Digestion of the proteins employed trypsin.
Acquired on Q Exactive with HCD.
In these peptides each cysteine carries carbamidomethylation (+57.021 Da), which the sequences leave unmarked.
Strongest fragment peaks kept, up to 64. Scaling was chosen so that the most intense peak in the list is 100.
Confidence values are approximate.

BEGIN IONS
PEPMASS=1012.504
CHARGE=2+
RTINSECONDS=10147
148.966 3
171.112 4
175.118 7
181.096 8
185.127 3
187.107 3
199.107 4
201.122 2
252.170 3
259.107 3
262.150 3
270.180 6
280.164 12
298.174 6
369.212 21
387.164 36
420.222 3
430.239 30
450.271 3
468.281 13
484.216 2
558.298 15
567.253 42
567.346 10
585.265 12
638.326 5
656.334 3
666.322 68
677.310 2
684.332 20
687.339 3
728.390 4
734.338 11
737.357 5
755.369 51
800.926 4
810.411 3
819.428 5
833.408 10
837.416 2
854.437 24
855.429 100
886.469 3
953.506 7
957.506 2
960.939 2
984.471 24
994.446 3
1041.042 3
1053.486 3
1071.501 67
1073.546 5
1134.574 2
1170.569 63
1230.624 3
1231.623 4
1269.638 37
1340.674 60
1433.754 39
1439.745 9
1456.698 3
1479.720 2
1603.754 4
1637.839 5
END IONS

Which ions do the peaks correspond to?
171.112 -> int VA | 175.118 -> y_1 | 181.096 -> int PT-H2O | 187.107 -> int VS | 199.107 -> int PT | 201.122 -> int TV | 259.107 -> b_2 | 262.150 -> y_2 | 270.180 -> int VAV | 280.164 -> int PTV-H2O | 298.174 -> int PTV | 369.212 -> int PTVA | 387.164 -> b_3 | 430.239 -> y_4 | 468.281 -> int PTVAV | 484.216 -> b_4 | 558.298 -> y_5 | 567.253 -> b_5-H2O | 567.346 -> int PTVAVV | 585.265 -> b_5 | 656.334 -> a_6 | 666.322 -> b_6-H2O | 684.332 -> b_6 | 687.339 -> y_6 | 737.357 -> b_7-H2O | 755.369 -> b_7 | 819.428 -> y_16++ | 837.416 -> b_8-NH3 | 854.437 -> b_8 | 855.429 -> y_8 | 953.506 -> b_9 | 984.471 -> y_9 | 1053.486 -> y_10-H2O | 1071.501 -> y_10 | 1170.569 -> y_11 | 1269.638 -> y_12 | 1340.674 -> y_13 | 1439.745 -> y_14 | 1637.839 -> y_16

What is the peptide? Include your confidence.
[-17.0265]-QFQPTVAVVSEPAEQPASR [99%]

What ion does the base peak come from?
m/z 855.429: y_8, the last 8 residues (PAEQPASR), charge 1+.

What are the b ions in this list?
b2, b3, b4, b5, b6, b7, b8 and b9.

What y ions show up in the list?
y1, y2, y4, y5, y6, y8, y9, y10, y11, y12, y13, y14 and y16.